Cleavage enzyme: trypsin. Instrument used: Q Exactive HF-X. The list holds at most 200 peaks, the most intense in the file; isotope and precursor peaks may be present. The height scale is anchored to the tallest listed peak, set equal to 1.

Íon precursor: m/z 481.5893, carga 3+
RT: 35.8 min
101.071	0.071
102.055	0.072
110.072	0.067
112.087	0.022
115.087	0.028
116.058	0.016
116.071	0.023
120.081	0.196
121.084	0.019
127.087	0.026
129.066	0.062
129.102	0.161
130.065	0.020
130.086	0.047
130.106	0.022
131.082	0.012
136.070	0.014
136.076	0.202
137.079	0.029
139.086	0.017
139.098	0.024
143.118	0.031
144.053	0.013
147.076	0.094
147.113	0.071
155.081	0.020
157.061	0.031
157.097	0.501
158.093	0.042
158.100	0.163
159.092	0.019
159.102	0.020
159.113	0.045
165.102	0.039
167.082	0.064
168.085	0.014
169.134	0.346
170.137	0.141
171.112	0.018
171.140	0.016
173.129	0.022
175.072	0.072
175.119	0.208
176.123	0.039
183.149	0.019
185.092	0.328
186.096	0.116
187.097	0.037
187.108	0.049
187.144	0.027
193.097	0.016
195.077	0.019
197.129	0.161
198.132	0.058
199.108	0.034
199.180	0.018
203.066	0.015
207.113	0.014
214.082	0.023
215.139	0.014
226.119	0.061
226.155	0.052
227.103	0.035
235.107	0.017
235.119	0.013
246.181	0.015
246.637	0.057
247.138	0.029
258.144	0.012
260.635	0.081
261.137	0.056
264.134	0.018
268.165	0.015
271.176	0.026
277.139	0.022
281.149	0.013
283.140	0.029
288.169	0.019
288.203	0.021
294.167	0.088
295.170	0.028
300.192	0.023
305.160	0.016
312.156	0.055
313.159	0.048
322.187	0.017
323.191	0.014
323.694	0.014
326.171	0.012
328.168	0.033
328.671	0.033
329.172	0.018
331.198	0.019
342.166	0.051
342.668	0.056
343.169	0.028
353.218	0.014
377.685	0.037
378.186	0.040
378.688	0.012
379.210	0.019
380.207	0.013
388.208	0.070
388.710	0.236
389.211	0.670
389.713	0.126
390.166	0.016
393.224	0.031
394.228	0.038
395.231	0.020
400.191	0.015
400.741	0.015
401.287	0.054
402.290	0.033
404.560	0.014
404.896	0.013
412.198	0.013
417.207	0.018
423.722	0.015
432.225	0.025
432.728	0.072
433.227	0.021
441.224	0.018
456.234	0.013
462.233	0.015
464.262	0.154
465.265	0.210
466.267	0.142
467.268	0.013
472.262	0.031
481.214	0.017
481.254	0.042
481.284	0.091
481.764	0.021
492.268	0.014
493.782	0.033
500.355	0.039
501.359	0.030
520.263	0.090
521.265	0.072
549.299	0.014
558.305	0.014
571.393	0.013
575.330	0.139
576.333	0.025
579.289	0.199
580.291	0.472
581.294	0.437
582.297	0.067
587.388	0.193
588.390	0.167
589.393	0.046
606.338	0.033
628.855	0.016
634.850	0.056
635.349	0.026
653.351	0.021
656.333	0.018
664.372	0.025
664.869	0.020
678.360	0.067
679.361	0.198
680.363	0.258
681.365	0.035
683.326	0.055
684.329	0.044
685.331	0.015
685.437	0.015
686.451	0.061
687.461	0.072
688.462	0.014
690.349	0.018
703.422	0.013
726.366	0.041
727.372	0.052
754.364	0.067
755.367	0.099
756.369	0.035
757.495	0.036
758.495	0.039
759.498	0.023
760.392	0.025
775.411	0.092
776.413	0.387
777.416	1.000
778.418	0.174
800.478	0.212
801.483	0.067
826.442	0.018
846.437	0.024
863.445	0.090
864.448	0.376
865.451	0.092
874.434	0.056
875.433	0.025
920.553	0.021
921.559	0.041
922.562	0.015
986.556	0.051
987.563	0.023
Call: SSGPQWPKPVFGR
Confidence: fairly confident
Error: -0.4 ppm | Explained intensity: 12% | Bond coverage: 9 of 12
Labelled peaks: 101.071 -> imm(Q); 112.087 -> imm(R-NH3); 120.081 -> imm(F); 121.084 -> imm(F) iso1; 147.076 -> a2+; 157.061 -> b2-H2O+; 158.093 -> y1-NH3+; 159.092 -> imm(W); 175.072 -> b2+; 175.119 -> y1+; 176.123 -> y1+ iso1; 214.082 -> b3-H2O+; 288.169 -> y5++; 379.210 -> y3+; 400.741 -> y7++; 404.560 -> y10+++; 404.896 -> y10+++ iso1; 493.782 -> y8++; 549.299 -> y9-NH3++; 558.305 -> y5-NH3+; 575.330 -> y5+; 576.333 -> y5+ iso1; 606.338 -> y10++; 634.850 -> y11++; 635.349 -> y11++ iso1; 678.360 -> y12++; 703.422 -> y6+; 800.478 -> y7+; 801.483 -> y7+ iso1; 986.556 -> y8+; 987.563 -> y8+ iso1